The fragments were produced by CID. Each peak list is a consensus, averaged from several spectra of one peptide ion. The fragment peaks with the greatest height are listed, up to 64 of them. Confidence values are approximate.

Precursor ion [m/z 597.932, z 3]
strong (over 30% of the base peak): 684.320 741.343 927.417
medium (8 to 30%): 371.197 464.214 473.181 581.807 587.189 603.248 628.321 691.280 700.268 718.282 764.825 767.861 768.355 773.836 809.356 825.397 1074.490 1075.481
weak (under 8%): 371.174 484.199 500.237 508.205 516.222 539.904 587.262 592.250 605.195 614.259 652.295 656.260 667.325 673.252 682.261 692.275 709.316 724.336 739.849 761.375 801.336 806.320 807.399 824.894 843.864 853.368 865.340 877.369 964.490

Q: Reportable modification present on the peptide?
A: Modifications to report: none.

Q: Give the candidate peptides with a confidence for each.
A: SSAEDDLFWGPSEHSK [near certain, 99%]

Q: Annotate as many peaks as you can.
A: 371.174 (y7^2+) | 371.197 (y3) | 464.214 (y8^2+) | 473.181 (int(EDDL)) | 500.237 (y4) | 516.222 (y13^3+) | 539.904 (y14^3+) | 587.189 (b6-H2O) | 587.262 (y5) | 592.250 (parent-NH3^3+) | 605.195 (b6) | 684.320 (y6) | 700.268 (b7-H2O) | 709.316 (y12^2+) | 718.282 (b7) | 741.343 (y7) | 764.825 (y13-H2O^2+) | 773.836 (y13^2+) | 809.356 (y14^2+) | 843.864 (y15-H2O^2+) | 865.340 (b8) | 927.417 (y8) | 1074.490 (y9) | 1075.481 (y9 iso1)